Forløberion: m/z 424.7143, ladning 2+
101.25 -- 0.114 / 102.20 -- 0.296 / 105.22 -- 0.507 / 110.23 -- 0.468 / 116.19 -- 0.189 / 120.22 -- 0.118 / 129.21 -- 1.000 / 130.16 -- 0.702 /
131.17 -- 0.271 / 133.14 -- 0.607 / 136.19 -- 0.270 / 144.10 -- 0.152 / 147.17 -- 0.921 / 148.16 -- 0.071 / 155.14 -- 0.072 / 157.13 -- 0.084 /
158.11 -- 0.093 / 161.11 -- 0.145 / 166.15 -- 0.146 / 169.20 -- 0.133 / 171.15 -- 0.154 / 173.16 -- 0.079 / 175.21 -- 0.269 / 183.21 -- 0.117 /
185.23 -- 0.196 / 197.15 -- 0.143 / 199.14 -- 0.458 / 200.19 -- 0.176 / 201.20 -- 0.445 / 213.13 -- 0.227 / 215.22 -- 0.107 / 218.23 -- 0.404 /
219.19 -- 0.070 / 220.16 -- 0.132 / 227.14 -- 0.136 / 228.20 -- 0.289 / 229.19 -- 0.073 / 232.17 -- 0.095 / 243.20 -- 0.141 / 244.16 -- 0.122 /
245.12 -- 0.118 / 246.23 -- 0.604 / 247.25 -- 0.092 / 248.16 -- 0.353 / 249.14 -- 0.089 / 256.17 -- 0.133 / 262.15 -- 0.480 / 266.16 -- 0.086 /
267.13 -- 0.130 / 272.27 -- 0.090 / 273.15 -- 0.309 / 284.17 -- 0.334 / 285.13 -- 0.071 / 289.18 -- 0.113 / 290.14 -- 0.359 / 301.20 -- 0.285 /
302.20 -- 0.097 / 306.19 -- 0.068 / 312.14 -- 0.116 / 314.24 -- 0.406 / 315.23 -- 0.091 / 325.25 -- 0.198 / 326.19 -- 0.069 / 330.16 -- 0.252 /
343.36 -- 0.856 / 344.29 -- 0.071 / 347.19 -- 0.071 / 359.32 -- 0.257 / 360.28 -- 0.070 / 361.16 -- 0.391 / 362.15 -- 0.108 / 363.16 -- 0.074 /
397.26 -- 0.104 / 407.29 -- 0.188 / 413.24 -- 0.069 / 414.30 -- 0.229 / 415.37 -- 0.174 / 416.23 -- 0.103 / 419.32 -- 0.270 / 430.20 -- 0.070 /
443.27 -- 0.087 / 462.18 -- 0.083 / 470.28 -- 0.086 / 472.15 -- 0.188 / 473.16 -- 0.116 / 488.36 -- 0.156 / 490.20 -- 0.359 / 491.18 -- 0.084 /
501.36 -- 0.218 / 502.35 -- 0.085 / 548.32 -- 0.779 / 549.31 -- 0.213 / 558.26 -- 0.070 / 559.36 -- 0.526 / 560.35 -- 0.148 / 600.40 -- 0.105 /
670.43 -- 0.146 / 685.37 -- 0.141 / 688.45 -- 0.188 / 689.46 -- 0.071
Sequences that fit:
  C(cam)EAEIVK (0.99)
Modifications: carbamidomethylation on C1
Calculated mass: 847.4110 Da
Mass error: +3.6 ppm
Share of listed intensity explained: 31%
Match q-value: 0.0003
From protein: NAD-specific glutamate dehydrogenase (Tb09.160.4310, Q38EX6)
Residues: 30-36
Observed mass: 847.414 Da
Residues the ladder does not order: none
Fragment ions: 129.21 is y1-H2O | 133.14 is a1 | 147.17 is y1 | 228.20 is y2-H2O | 246.23 is y2 | 262.15 is a2 | 290.14 is b2 | 359.32 is y3 | 360.28 is y3 M+1 | 361.16 is b3 | 362.15 is b3 M+1 | 472.15 is b4-H2O | 488.36 is y4 | 490.20 is b4 | 491.18 is b4 M+1 | 559.36 is y5 | 560.35 is y5 M+1 | 670.43 is y6-H2O | 688.45 is y6 | 689.46 is y6 M+1

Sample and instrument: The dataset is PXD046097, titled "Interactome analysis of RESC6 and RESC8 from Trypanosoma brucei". Organism of origin: Trypanosoma brucei. Experimental condition: strain: procyclic form 29-13; material: mitochondrial extract; extract: streptavidin pulldown of biotinylated proteins; genotype: RESC6-TurboID, RESC14 RNAi. Digestion was done with trypsin. MS instrument: Orbitrap Fusion Lumos | fragmentation: HCD. Fragment tolerance: 0.5 m/z.